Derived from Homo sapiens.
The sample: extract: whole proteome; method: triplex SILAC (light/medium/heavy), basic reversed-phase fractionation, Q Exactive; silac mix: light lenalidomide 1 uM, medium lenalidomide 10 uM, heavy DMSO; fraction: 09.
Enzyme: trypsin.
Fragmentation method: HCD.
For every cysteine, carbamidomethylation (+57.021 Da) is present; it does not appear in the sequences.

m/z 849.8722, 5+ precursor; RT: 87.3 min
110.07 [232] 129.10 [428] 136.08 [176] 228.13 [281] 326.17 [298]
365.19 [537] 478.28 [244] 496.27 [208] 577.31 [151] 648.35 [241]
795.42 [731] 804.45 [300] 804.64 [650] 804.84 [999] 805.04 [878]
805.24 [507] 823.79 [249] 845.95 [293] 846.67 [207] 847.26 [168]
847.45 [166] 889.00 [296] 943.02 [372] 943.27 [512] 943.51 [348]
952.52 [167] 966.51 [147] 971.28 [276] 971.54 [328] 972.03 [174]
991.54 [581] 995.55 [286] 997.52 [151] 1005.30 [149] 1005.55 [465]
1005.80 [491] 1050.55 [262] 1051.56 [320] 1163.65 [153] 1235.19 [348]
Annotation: y7 795.42; y9 991.54; b3 365.19; y22(2+) 1235.19; b20(2+) 1051.56; y37(5+) 804.45; PLD internal 326.17; b17(2+) 889.00; y15(2+) 845.95; b2 228.13; b10 1050.55; y22(3+) 823.79; b4 478.28; y6 648.35; immonium H 110.07; y9(2+) 496.27; y26(3+) 952.52; b11 1163.65; y5 577.31; y17(2+) 966.51
ID: VQHITDATLAIVKGETVPLDVLQIKGEKEQPVFAMTGLR
Estimated probability: 0.90
Could also be: -
Precursor mass error: +0.1 ppm
Backbone bonds with an ion: 14 of 38